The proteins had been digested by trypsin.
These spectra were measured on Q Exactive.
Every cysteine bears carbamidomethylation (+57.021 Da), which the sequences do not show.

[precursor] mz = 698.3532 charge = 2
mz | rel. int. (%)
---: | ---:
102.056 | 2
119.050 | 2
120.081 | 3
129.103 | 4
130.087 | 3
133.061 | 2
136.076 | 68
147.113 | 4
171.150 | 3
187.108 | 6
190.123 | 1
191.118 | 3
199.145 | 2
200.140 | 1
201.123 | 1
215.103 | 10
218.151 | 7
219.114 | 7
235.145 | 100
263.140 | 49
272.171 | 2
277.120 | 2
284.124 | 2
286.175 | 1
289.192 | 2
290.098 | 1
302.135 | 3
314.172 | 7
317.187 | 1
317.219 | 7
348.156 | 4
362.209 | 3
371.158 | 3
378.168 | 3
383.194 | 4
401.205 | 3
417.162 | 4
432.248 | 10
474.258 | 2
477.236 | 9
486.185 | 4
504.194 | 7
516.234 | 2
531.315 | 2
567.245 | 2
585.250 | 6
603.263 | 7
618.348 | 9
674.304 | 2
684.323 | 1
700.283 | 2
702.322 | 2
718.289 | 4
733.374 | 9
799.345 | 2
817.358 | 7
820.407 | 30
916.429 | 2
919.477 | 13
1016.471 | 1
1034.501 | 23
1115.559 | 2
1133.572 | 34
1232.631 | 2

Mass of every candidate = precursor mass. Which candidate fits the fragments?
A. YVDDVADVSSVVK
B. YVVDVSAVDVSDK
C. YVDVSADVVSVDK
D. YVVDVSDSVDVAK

D, sequence YVVDVSDSVDVAK. Count of matched b and y ions: 5 for A, 10 for B, 7 for C and 15 for D.

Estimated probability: 99%
Peak labels:
147.113 y1
218.151 y2
317.219 y3
432.248 y4
531.315 y5
618.348 y6
733.374 y7
820.407 y8
919.477 y9
1034.501 y10
1133.572 y11
1232.631 y12
263.140 b2
362.209 b3
477.236 b4
129.103 y1-18
130.087 y1-17
200.140 y2-18
201.123 y2-17
1115.559 y11-18
235.145 a2
171.150 int. VV-28
187.108 int. VS
199.145 int. VV
215.103 int. VD
284.124 int. DVS-18
290.098 int. SDS
302.135 int. DVS
314.172 int. VVD
401.205 int. VDVS
417.162 int. DVSD
136.076 immonium Y